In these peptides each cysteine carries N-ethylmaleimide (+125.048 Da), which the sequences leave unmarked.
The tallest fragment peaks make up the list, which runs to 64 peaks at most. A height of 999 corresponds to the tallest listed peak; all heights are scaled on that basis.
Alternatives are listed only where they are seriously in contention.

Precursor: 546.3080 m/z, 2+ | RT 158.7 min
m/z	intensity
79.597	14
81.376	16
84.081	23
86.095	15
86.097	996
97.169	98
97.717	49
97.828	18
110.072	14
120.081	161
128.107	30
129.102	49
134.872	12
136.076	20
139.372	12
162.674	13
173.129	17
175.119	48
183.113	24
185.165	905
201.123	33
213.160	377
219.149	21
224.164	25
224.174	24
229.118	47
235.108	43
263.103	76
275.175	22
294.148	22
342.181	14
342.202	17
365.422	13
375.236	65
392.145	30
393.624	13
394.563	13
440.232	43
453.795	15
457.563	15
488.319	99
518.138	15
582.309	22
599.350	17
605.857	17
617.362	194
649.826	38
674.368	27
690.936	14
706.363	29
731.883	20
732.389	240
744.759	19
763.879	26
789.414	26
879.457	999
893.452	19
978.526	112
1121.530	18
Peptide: IVFDELSLR
P(correct): 0.99
PTMs: none
Chemical formula: C50H82N12O15
Monoisotopic mass: 1090.6023 Da
Precursor mass error: -0.7 ppm
Cleavages seen: 7 of 8
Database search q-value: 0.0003
Neutral mass: 1090.601 Da
Order not fixed by the main ion series: S7-L8
Fragment assignments: y1 (175.119); y3 (375.236); y4 (488.319); y5 (617.362); y6 (732.389); y7 (879.457); y7++ (440.232); y8 (978.526); b2 (213.160); y5-H2O (599.350); a2 (185.165); int LS-CO (173.129); int LS-H2O (183.113); int LS (201.123); int FD-CO (235.108); int FD (263.103); int FDE (392.145); imm L/I (86.097); imm F (120.081)

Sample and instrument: Sample species: Drosophila melanogaster. Sample conditions: strain: S2R+; material: cells; genotype: control knockdown (lacZ dsRNA). Cleaved with trypsin. Note that the data were acquired on Q Exactive Plus with HCD fragmentation.